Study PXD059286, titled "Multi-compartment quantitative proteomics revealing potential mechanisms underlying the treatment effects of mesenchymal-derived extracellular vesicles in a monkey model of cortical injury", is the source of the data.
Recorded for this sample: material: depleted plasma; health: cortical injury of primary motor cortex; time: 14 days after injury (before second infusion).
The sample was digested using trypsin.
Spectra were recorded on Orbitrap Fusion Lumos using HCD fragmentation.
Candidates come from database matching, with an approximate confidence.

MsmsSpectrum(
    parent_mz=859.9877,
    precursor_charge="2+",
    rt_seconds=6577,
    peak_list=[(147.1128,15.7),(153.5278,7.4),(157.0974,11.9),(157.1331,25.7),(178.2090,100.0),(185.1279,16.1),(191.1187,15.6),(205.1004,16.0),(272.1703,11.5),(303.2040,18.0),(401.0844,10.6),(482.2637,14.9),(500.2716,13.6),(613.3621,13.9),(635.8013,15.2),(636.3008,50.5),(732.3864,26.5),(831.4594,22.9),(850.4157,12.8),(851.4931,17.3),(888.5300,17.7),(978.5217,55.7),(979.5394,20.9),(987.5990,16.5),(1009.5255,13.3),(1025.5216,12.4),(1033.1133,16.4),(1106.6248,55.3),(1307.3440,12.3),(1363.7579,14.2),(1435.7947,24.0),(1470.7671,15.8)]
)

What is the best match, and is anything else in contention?
1. ALVDTLKFVTQAEGVK (prob. 0.99)

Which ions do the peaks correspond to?
147.11 y1 | 157.10 GV internal | 157.13 a2 | 185.13 b2 | 303.20 y3 | 482.26 b5-H2O | 500.27 b5 | 613.36 b6 | 732.39 y7 | 831.46 y8 | 888.53 b8 | 978.52 y9 | 987.60 b9 | 1106.62 y10 | 1435.79 y13

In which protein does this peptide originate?
Apolipoprotein B-100 (APOB, F7CEU1), residues 1024 to 1039 (shared; other genes: 1).

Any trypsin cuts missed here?
1; cleavage was missed after K7.

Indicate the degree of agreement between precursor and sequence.
The theoretical value, m/z 859.9880, yields a relative error of -0.3 ppm.

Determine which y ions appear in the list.
y1, y3, y7, y8, y9, y10 and y13.